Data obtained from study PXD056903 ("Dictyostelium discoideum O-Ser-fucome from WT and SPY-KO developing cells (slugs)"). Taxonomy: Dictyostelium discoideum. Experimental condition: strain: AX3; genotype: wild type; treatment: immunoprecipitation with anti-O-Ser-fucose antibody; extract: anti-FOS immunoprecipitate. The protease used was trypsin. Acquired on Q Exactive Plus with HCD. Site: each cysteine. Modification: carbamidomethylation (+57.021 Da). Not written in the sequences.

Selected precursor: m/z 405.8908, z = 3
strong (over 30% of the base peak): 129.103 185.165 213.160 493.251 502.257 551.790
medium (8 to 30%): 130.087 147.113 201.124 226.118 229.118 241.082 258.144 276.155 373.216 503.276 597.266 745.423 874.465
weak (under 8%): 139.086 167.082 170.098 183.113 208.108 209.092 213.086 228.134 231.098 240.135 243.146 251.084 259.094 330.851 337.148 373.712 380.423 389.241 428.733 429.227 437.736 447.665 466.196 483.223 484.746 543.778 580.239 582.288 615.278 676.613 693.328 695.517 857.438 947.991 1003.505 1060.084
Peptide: LVEENKNLEK 99%
Mods: none
Elemental formula: C52H90N14O19
Calculated monoisotopic mass: 1214.6507 Da
Measured neutral mass: 1214.651 Da
Stretches of unproven order: N5-K6
Peak identities: 185.165 (a(2)); 502.257 (y(8) 2+); 551.790 (y(9) 2+); 493.251 (y(8)-H2O 2+); 129.103 (y(1)-H2O); 213.160 (b(2)); 130.087 (y(1)-NH3); 147.113 (y(1)); 503.276 (y(4)); 201.124 (internal VE-CO); 745.423 (y(6)); 258.144 (y(2)-H2O); 373.216 (y(6) 2+); 229.118 (internal VE); 874.465 (y(7)); 276.155 (y(2)); 241.082 (internal EE-H2O); 231.098 (internal EE-CO); 243.146 (internal NK); 228.134 (internal NL); 428.733 (y(7)-H2O 2+); 259.094 (internal EE); 437.736 (y(7) 2+); 1003.505 (y(8)); 857.438 (y(7)-NH3); 389.241 (y(3)); 429.227 (y(7)-NH3 2+)